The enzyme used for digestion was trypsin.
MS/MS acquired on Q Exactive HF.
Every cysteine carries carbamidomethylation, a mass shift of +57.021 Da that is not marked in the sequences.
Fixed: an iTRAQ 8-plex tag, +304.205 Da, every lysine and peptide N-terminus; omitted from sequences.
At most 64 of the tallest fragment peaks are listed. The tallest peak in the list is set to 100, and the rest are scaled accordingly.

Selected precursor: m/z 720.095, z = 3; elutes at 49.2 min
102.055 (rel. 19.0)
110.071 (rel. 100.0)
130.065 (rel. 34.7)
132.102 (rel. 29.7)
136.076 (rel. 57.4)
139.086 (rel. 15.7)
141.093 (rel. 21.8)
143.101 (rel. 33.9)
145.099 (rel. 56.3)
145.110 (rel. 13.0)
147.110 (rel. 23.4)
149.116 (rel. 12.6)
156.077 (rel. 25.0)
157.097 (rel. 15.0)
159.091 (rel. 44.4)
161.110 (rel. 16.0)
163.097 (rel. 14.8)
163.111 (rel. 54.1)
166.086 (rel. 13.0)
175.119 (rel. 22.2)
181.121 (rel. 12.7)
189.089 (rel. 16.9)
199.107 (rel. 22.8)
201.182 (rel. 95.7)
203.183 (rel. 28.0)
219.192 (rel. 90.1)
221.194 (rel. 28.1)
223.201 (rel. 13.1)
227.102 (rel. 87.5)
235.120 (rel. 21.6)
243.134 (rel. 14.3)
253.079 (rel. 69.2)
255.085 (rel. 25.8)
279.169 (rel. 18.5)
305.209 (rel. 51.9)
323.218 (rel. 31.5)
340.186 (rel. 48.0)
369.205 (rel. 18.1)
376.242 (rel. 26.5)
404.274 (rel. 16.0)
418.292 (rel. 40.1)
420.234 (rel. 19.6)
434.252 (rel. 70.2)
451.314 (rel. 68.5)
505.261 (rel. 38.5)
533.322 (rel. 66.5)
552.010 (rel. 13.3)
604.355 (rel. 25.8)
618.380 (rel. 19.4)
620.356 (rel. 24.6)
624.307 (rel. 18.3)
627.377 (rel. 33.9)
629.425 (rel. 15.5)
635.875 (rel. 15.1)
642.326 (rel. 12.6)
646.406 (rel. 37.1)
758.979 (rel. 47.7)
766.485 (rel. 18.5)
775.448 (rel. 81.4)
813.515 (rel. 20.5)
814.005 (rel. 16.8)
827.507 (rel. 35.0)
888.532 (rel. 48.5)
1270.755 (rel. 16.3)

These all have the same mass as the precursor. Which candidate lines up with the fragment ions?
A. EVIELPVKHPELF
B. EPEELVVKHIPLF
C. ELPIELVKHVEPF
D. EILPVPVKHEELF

Pick A, EVIELPVKHPELF. Match counts for b and y ions: 12 for A, 3 for B, 2 for C and 3 for D.

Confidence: 99%
Peak annotations: [(166.086, "y1"), (279.169, "y2"), (505.261, "y4"), (642.326, "y5"), (635.875, "y8^2"), (434.252, "b1"), (533.322, "b2"), (646.406, "b3"), (775.448, "b4"), (888.532, "b5"), (758.979, "b8^2"), (827.507, "b9^2"), (624.307, "y5-H2O"), (340.186, "internal ELP"), (629.425, "internal PVK"), (766.485, "internal PVKH"), (102.055, "imm E"), (110.071, "imm H"), (305.209, "whole tag")]